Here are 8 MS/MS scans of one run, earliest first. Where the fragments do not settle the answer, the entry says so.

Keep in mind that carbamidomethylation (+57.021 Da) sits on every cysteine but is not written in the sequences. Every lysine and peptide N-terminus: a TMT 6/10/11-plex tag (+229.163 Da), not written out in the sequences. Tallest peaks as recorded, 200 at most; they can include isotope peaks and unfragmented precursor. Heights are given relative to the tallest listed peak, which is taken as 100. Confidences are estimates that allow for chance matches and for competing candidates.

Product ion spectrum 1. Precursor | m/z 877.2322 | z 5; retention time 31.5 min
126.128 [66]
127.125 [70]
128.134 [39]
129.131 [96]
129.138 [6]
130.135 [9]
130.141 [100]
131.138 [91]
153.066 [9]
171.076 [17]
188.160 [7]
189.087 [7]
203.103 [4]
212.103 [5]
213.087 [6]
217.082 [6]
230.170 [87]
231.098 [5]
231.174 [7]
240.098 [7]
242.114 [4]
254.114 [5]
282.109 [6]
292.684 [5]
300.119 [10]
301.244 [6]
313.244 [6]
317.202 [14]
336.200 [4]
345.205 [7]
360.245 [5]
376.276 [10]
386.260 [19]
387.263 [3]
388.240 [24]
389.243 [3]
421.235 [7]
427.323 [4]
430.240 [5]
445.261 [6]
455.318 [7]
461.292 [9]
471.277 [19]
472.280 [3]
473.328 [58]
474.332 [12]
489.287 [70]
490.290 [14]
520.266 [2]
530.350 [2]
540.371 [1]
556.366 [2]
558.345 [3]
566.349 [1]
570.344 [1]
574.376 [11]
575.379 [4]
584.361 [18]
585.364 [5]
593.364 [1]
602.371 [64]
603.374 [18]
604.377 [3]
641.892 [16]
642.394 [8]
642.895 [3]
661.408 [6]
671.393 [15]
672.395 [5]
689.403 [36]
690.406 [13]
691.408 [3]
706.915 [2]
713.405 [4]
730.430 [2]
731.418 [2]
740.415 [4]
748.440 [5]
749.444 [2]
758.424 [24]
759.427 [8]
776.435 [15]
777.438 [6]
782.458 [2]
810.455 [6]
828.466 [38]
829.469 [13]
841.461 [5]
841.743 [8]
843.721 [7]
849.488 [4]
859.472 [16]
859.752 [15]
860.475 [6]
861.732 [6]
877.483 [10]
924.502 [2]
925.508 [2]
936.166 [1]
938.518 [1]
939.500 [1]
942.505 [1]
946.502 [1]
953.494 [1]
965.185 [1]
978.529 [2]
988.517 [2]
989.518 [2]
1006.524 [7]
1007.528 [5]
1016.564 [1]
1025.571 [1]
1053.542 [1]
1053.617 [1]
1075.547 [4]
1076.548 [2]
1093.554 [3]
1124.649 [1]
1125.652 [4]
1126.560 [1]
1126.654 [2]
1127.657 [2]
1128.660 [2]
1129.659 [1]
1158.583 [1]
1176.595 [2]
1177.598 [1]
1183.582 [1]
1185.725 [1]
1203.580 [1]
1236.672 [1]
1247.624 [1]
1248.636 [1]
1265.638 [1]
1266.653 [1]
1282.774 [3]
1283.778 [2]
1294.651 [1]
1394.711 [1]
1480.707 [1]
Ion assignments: y1 +K 376.276, y2 +P 473.328, y4 +EE 731.418, y5 +P 828.466, y6 +K 1185.725, y6(2+) 593.364, y7 +P 1282.774, y7(2+) 641.892, y8(3+) +E 471.277, b1 +S 317.202, b2 +A 388.240, b3 +T 489.287, b4 +L 602.371, b5 +S 689.403, b6 +S 776.435, b8 +TE 1006.524, b9 +S 1093.554, b11 +TA 1265.638, y2-H2O 455.318, y3-H2O(2+) 292.684, y4-H2O 713.405, y5-H2O 810.455, b4-H2O 584.361, b5-H2O 671.393, b6-H2O 758.424, b7-H2O 859.472, b8-H2O 988.517, b9-H2O 1075.547, b10-H2O 1176.595, b11-H2O 1247.624, a2 360.245, a3 461.292, a4 574.376, a5 661.408, a6 748.440, a8 978.529, internal-ST-H2O 171.076, internal-ST 189.087, internal-TE-CO 203.103, internal-TE-H2O 213.087, internal-ES 217.082, internal-TE 231.098, tag ion 230.170, reporter 126.128, reporter 127.125, reporter 128.134, reporter 129.131, reporter 129.138, reporter 130.135, reporter 130.141, reporter 131.138, tag ion M+1 231.174, b2 M+1 389.243, y2 M+1 474.332, b3 M+1 490.290, a4 M+1 575.379, b4-H2O M+1 585.364, b4 M+1 603.374, b4 M+2 604.377, y7(2+) M+1 642.394, y7(2+) M+2 642.895, b5-H2O M+1 672.395, b5 M+1 690.406, b5 M+2 691.408, a6 M+1 749.444, b6-H2O M+1 759.427, b6 M+1 777.438, y5 M+1 829.469, b7-H2O M+1 860.475, b8-H2O M+1 989.518, b8 M+1 1007.528, b9-H2O M+1 1076.548, b10-H2O M+1 1177.598, b11-H2O M+1 1248.636, y7 M+1 1283.778
First choice: SATLSSTESTAS(ph)EM(ox)QEEM(ox)KGSVEEPKPEEPK
Estimated probability: 35%
Close rivals: SATLSSTESTASEM(ox)QEEM(ox)KGS(ph)VEEPKPEEPK (prob. 30%); SATLSSTEST(ph)ASEM(ox)QEEM(ox)KGSVEEPKPEEPK (prob. 20%); SATLSSTES(ph)TASEM(ox)QEEM(ox)KGSVEEPKPEEPK (prob. 10%)
Localization is not certain.

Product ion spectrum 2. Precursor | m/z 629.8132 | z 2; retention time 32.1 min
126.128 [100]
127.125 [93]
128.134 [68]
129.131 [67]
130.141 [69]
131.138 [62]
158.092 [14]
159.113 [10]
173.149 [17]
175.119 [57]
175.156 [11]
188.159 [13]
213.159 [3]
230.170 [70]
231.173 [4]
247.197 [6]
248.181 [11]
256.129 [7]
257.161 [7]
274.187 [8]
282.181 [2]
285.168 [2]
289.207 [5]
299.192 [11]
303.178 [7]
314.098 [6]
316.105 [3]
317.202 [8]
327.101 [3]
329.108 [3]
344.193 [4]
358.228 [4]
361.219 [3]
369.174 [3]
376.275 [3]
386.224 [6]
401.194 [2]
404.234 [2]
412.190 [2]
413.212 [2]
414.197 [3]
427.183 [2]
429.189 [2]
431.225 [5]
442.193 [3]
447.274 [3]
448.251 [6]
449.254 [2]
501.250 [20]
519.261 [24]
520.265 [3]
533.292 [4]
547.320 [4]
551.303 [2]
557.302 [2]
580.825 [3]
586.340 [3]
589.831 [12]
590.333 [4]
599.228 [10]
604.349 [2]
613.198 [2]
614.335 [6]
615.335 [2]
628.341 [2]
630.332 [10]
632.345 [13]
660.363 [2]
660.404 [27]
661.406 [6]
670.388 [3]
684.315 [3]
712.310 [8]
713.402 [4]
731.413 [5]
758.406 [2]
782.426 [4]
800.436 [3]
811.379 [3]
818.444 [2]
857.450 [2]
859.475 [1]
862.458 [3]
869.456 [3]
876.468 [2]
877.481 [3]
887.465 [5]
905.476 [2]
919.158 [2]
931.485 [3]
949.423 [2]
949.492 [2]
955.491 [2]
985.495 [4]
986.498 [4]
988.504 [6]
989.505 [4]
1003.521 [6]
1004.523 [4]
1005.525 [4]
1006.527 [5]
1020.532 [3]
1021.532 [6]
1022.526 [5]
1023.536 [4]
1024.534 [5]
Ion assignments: y1 +R 175.119, y2 +V 274.187, y3 +S 361.219, y4 +S 448.251, y5 +V 547.320, y6 +I 660.404, y8 +SD 862.458, b3 +S(ph)SD 599.228, b4 +I 712.310, b5 +V 811.379, y1-NH3 158.092, y2-NH3 257.161, y3-NH3 344.193, y4-NH3 431.225, y7-NH3 758.406, b2-H3PO4 386.224, b3-H3PO4 501.250, b4-H3PO4 614.335, b5-H3PO4 713.402, b6-H3PO4 800.436, b7-H3PO4 887.465, a1 369.174, a4 684.315, precursor-H3PO4(2+) 580.825, tag ion 230.170, reporter 126.128, reporter 127.125, reporter 128.134, reporter 129.131, reporter 130.141, reporter 131.138, tag ion M+1 231.173, y4 M+1 449.254, b4-H3PO4 M+1 615.335, y6 M+1 661.406
First choice: S(ph)SDIVSSVR
Estimated probability: 55%
Close rivals: SS(ph)DIVSSVR (prob. 45%)
Localization is not certain.

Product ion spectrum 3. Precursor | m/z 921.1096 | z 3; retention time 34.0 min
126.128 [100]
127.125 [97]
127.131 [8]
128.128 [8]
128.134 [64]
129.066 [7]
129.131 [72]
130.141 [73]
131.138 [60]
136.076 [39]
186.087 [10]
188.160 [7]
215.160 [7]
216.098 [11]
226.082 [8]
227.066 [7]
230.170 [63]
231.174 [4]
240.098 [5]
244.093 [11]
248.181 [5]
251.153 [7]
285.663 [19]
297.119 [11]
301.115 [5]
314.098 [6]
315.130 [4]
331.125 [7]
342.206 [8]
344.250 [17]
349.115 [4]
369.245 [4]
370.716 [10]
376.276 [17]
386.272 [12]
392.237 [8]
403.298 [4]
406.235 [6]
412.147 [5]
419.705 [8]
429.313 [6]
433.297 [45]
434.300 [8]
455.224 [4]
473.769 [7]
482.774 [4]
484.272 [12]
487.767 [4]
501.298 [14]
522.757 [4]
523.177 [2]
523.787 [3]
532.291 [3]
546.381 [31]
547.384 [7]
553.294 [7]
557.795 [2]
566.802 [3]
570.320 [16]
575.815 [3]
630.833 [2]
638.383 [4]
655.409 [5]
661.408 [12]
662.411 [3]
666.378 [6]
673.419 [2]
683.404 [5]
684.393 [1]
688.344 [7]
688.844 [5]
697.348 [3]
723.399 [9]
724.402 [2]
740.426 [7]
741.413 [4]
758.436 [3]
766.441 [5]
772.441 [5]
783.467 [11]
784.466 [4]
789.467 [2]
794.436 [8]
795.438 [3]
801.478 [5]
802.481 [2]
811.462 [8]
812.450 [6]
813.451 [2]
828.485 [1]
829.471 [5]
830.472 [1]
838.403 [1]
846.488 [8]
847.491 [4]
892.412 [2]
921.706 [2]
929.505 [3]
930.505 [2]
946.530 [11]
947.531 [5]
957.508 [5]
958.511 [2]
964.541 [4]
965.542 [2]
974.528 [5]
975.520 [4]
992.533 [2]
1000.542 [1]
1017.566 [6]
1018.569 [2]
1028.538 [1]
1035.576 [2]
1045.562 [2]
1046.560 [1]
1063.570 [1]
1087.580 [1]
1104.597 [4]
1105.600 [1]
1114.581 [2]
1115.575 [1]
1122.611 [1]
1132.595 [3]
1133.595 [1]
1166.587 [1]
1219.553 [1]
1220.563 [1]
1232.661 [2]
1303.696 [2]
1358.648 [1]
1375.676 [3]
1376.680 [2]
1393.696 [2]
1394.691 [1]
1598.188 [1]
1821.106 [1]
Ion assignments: y1 +K 376.276, y2 +G 433.297, y3 +L 546.381, y4 +D 661.408, y5 +Q 789.467, y6 +G 846.488, b1 +R 386.272, b2 +D 501.298, b2(2+) 251.153, b5 +S(ph)LG 838.403, b5(2+) 419.705, b6(2+) +A 455.224, y5-NH3 772.441, y6-H2O 828.485, b2-NH3 484.272, b3-H3PO4 570.320, b3-H3PO4(2+) 285.663, b4-H3PO4 683.404, b4-H3PO4(2+) 342.206, b5-H3PO4 740.426, b5-H3PO4(2+) 370.716, b6-H3PO4 811.462, b6-NH3 892.412, b6-H3PO4(2+) 406.235, b7-H3PO4(2+) 487.767, b8-H3PO4 1045.562, b9-H3PO4 1132.595, b9-H3PO4(2+) 566.802, b10-H3PO4(2+) 630.833, b11-H3PO4 1375.676, b11-H3PO4(2+) 688.344, internal-GA 129.066, internal-AN 186.087, internal-SQ 216.098, internal-QD 244.093, internal-DAN 301.115, internal-QDA 315.130, internal-SQD 331.125, Imm-Y 136.076, tag ion 230.170, reporter 126.128, reporter 127.125, reporter 127.131, reporter 128.128, reporter 128.134, reporter 129.131, reporter 130.141, reporter 131.138, tag ion M+1 231.174, y2 M+1 434.300, y3 M+1 547.384, y4 M+1 662.411, b11-H3PO4(2+) M+1 688.844, y6 M+1 847.491, b8-H3PO4 M+1 1046.560, b9-H3PO4 M+1 1133.595, b11-H3PO4 M+1 1376.680
First choice: RDS(ph)LGAYASQDANEQGQDLGK
Estimated probability: 99%
Close rivals: none close
Modifications: phosphorylation on S3

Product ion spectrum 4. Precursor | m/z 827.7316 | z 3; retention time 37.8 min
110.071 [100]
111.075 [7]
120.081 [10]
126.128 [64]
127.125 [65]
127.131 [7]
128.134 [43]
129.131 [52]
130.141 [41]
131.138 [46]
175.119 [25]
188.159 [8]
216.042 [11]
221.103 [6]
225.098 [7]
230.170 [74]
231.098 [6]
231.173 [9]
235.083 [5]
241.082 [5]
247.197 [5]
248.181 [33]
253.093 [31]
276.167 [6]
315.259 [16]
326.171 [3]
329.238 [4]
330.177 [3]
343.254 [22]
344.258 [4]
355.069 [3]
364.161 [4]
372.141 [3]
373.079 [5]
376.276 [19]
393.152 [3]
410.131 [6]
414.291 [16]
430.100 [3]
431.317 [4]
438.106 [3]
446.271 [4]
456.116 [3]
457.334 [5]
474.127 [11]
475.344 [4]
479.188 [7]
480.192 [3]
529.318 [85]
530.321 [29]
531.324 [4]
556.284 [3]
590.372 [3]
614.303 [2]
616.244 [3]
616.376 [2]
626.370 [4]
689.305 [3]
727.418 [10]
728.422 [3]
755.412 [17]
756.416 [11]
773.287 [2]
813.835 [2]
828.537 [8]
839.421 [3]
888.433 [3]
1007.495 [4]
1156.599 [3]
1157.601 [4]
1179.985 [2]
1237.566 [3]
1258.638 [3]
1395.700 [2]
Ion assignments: y1 +R 175.119, y2 +T 276.167, y4 +VA 446.271, y7 +TEY 839.421, y10 +GFL 1156.599, b1 +I 343.254, b2 +A 414.291, b3 +D 529.318, b4 +P 626.370, b5 +E 755.412, b7 +HD 1007.495, y3-NH3 330.177, b9-H3PO4(2+) 614.303, a1 315.259, a5 727.418, internal-HD-CO 225.098, internal-TE 231.098, internal-HD 253.093, internal-PEH 364.161, internal-DPEH 479.188, internal-PEHDH 616.244, Imm-H 110.071, Imm-F 120.081, tag ion 230.170, reporter 126.128, reporter 127.125, reporter 127.131, reporter 128.134, reporter 129.131, reporter 130.141, reporter 131.138, Imm-H M+1 111.075, tag ion M+1 231.173, b1 M+1 344.258, internal-DPEH M+1 480.192, b3 M+1 530.321, b3 M+2 531.324, a5 M+1 728.422, b5 M+1 756.416, y10 M+1 1157.601
First choice: IADPEHDHT(ph)GFLTEYVATR
Estimated probability: 90%
Close rivals: none close
Modifications: phosphorylation on T9 | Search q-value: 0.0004

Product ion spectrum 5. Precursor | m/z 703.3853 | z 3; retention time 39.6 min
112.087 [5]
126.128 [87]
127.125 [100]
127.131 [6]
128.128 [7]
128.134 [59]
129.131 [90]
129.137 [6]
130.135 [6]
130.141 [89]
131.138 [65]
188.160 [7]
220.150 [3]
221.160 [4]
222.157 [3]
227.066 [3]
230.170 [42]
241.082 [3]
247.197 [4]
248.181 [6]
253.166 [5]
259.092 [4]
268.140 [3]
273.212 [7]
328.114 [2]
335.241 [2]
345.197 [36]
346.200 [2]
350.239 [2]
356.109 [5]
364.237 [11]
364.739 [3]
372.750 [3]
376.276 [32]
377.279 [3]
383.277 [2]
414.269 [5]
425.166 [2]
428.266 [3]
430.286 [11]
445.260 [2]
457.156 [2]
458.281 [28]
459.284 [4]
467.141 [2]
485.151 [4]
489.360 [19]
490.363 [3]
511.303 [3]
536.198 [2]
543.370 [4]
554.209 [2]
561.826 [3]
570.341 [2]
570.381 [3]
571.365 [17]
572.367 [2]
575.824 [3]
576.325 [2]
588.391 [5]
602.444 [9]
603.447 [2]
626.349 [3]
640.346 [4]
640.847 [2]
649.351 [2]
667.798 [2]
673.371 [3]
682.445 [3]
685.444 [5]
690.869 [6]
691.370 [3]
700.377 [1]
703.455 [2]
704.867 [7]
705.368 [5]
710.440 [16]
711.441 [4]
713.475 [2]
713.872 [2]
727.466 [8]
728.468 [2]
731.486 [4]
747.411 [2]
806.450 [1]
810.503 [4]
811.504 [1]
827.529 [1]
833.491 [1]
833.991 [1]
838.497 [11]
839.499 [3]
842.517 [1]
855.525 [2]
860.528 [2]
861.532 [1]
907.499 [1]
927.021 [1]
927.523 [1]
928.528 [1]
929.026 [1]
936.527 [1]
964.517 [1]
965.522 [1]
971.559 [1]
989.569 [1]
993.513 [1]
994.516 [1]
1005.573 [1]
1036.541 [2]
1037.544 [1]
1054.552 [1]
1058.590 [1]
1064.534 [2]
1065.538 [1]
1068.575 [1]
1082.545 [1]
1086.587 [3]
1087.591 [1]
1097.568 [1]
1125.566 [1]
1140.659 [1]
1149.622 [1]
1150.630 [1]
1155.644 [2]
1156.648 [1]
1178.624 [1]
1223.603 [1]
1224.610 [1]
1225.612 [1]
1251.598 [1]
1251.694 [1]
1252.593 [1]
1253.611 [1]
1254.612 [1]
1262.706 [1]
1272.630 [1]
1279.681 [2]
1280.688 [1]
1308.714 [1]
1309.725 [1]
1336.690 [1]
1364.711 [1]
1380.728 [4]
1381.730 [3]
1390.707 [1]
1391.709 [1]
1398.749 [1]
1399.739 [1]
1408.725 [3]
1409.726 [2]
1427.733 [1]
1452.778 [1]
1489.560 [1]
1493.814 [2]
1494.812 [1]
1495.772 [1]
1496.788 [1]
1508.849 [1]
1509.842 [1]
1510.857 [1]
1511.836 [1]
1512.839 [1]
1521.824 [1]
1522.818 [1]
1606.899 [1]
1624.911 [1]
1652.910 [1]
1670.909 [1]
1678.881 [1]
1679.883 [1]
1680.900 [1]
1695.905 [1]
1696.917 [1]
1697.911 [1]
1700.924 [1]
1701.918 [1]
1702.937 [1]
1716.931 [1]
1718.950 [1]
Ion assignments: y1 +K 376.276, y2 +I 489.360, y3 +I 602.444, y4 +E 731.486, y5 +E 860.528, y6 +E 989.569, y8 +PS(ph) 1253.611, b1 +D 345.197, b2 +I 458.281, b3 +I 571.365, b4 +R 727.466, b4(2+) 364.237, b5 +Q 855.525, b5(2+) 428.266, y4-H2O 713.475, y5-H2O 842.517, y6-H2O 971.559, y7-H3PO4 1058.590, y8-H3PO4 1155.644, y12-H3PO4(2+) 833.491, b4-NH3 710.440, b5-NH3 838.497, b7-H3PO4(2+) 511.303, b8-H3PO4(2+) 575.824, b9-H3PO4 1279.681, b9-H3PO4(2+) 640.346, b10-H3PO4 1408.725, b11-H3PO4 1521.824, a2 430.286, a3 543.370, a5 827.529, internal-EE-H2O 241.082, internal-EE 259.092, internal-IIR 383.277, Imm-R-NH3 112.087, tag ion 230.170, reporter 126.128, reporter 127.125, reporter 127.131, reporter 128.128, reporter 128.134, reporter 129.131, reporter 129.137, reporter 130.135, reporter 130.141, reporter 131.138, b1 M+1 346.200, b4(2+) M+1 364.739, y1 M+1 377.279, b2 M+1 459.284, y2 M+1 490.363, b3 M+1 572.367, b8-H3PO4(2+) M+1 576.325, y3 M+1 603.447, b9-H3PO4(2+) M+1 640.847, b4-NH3 M+1 711.441, b4 M+1 728.468, y12-H3PO4(2+) M+1 833.991, b5-NH3 M+1 839.499, y5 M+1 861.532, y8-H3PO4 M+1 1156.648, y8 M+1 1254.612, b9-H3PO4 M+1 1280.688, b10-H3PO4 M+1 1409.726, b11-H3PO4 M+1 1522.818
First choice: DIIRQPS(ph)EEEIIK
Estimated probability: 99%
Close rivals: none close
Modifications: phosphorylation on S7 | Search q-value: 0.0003

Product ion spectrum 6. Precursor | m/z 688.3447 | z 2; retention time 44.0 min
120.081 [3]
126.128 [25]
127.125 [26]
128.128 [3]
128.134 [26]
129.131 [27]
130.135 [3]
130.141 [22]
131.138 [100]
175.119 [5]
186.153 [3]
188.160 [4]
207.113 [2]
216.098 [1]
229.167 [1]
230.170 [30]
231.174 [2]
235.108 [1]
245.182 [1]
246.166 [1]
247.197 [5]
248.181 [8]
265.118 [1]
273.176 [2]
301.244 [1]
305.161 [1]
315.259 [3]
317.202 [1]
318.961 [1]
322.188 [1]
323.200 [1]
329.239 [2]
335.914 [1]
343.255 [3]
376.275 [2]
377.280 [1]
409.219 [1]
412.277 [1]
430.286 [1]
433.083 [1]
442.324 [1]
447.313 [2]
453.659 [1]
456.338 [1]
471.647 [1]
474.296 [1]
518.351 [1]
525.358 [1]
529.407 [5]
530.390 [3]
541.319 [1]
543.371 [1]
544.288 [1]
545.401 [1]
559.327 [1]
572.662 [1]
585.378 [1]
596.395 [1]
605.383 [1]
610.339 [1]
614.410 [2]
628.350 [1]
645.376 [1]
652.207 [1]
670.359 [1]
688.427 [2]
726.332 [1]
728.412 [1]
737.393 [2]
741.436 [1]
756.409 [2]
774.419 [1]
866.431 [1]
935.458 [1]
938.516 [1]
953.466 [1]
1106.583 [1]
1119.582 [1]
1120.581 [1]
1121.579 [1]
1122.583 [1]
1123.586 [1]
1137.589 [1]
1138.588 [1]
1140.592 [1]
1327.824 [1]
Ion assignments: y1 +R 175.119, y2 +F 322.188, y3 +S 409.219, y6 +SQL 737.393, y7 +E 866.431, b1 +L 343.255, b4 +S(ph)ES 726.332, y2-NH3 305.161, y8-H3PO4 935.458, b2-H3PO4 412.277, b3-H3PO4 541.319, b4-H3PO4 628.350, b5-H3PO4 756.409, a1 315.259, Imm-F 120.081, tag ion 230.170, reporter 126.128, reporter 127.125, reporter 128.128, reporter 128.134, reporter 129.131, reporter 130.135, reporter 130.141, reporter 131.138, tag ion M+1 231.174
First choice: LS(ph)ESQLSFR
Estimated probability: 70%
Close rivals: LSES(ph)QLSFR (prob. 30%)
Localization is not certain.

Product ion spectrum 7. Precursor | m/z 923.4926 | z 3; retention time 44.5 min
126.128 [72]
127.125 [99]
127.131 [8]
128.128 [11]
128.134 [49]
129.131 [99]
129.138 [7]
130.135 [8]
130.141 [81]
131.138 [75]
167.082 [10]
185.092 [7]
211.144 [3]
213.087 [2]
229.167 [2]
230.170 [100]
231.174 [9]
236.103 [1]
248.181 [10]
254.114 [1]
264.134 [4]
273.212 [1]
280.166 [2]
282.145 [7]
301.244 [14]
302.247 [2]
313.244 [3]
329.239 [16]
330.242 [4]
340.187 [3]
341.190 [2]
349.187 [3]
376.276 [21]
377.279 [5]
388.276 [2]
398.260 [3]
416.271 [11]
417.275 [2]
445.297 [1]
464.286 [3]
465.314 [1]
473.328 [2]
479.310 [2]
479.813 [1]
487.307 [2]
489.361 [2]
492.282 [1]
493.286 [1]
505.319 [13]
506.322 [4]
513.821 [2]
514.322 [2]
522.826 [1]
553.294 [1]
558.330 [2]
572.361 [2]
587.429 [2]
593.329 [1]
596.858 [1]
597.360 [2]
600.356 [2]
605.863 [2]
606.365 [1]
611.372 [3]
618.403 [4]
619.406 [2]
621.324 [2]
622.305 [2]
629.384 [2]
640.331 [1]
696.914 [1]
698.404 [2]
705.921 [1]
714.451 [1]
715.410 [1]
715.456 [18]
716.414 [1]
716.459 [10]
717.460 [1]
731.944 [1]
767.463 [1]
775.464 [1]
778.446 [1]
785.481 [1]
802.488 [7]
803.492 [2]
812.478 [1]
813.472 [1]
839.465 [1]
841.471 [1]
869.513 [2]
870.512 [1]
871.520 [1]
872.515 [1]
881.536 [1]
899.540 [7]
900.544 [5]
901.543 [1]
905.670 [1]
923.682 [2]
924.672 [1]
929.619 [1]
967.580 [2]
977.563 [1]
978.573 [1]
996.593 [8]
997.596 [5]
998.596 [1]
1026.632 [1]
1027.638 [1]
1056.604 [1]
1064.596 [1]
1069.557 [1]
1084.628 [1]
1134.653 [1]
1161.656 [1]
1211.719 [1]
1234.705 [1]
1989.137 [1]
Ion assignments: y1 +K 376.276, y2 +E 505.319, y3 +L 618.403, y4 +P 715.456, y5 +S 802.488, y6 +P 899.540, y7 +P 996.593, b1 +V 329.239, b2 +S 416.271, b4 +PS 600.356, b5(2+) +K 479.310, y2-H2O 487.307, y6-H2O 881.536, y7-H2O 978.573, b2-H2O 398.260, b6-H3PO4 1026.632, b6-H3PO4(2+) 513.821, b8-H3PO4(2+) 605.863, b10-H3PO4(2+) 705.921, a1 301.244, a2 388.276, a4 572.361, internal-PPS-H2O 264.134, internal-PPS 282.145, internal-PLE 340.187, internal-PPSPL 492.282, internal-PPSPLE 621.324, internal-SPSK 629.384, tag ion 230.170, reporter 126.128, reporter 127.125, reporter 127.131, reporter 128.128, reporter 128.134, reporter 129.131, reporter 129.138, reporter 130.135, reporter 130.141, reporter 131.138, tag ion M+1 231.174, a1 M+1 302.247, b1 M+1 330.242, y1 M+1 377.279, b2 M+1 417.275, b5(2+) M+1 479.813, y2 M+1 506.322, b6-H3PO4(2+) M+1 514.322, b8-H3PO4(2+) M+1 606.365, y3 M+1 619.406, y4 M+1 716.459, y4 M+2 717.460, y5 M+1 803.492, y6 M+1 900.544, y6 M+2 901.543, y7 M+1 997.596, y7 M+2 998.596, b6-H3PO4 M+1 1027.638
First choice: VSPSKS(ph)PSLSPS(ph)PPSPLEK
Estimated probability: 65%
Close rivals: VSPSKSPS(ph)LSPS(ph)PPSPLEK (prob. 15%); VSPSKSPSLS(ph)PS(ph)PPSPLEK (prob. 5%); VSPSKS(ph)PSLS(ph)PSPPSPLEK (prob. 5%)
Localization is not certain.

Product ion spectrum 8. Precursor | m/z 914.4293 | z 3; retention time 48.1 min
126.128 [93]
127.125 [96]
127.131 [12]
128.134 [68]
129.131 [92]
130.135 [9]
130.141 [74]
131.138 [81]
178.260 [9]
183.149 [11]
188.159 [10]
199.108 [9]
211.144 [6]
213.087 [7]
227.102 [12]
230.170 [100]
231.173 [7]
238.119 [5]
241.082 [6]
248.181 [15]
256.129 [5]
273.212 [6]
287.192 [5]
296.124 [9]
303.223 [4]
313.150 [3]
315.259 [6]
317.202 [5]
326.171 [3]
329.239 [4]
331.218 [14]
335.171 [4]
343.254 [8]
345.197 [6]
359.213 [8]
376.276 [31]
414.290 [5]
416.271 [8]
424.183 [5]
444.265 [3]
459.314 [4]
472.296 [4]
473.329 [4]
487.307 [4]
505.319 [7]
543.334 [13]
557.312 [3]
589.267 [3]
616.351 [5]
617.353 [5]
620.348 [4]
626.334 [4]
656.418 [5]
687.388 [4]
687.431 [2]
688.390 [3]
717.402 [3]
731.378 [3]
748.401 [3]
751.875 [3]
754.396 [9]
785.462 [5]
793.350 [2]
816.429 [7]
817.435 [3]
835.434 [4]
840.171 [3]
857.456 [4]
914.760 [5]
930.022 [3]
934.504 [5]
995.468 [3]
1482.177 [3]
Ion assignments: y1 +K 376.276, y2 +E 505.319, y3 +D 620.348, y4 +Q 748.401, y5 +S 835.434, y6 +V 934.504, b1 +T 331.218, b3 +PE 557.312, y2-H2O 487.307, y4-NH3 731.378, b4-H3PO4 626.334, b5-H3PO4 754.396, a1 303.223, internal-PGT-H2O 238.119, internal-PGT 256.129, tag ion 230.170, reporter 126.128, reporter 127.125, reporter 127.131, reporter 128.134, reporter 129.131, reporter 130.135, reporter 130.141, reporter 131.138, tag ion M+1 231.173
First choice: TPES(ph)QPDT(ph)PPGTPLVSQDEK
Estimated probability: 45%
Close rivals: TPESQPDT(ph)PPGT(ph)PLVSQDEK (prob. 30%); TPES(ph)QPDTPPGT(ph)PLVSQDEK (prob. 25%)
Localization is not certain.

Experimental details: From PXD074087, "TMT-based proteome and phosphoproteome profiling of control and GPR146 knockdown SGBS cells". The sample is from Homo sapiens. The study asks how the orphan receptor GPR146 shapes protein abundance and phosphorylation signalling in human SGBS preadipocytes. Control and GPR146 knockdown cells (three replicates each) were multiplexed with TMT6plex and analysed as total proteome input and as TiO2-enriched phosphopeptides, each fractionated by high-pH reversed phase. Sample conditions: strain: SGBS; material: preadipocyte cells; extract: TiO2-enriched phosphopeptides; multiplexed conditions: control and GPR146 knockdown, 3 replicates each. Protein digestion was performed with trypsin. Mass spectrometer: Orbitrap Fusion Lumos. Fragmentation method: HCD.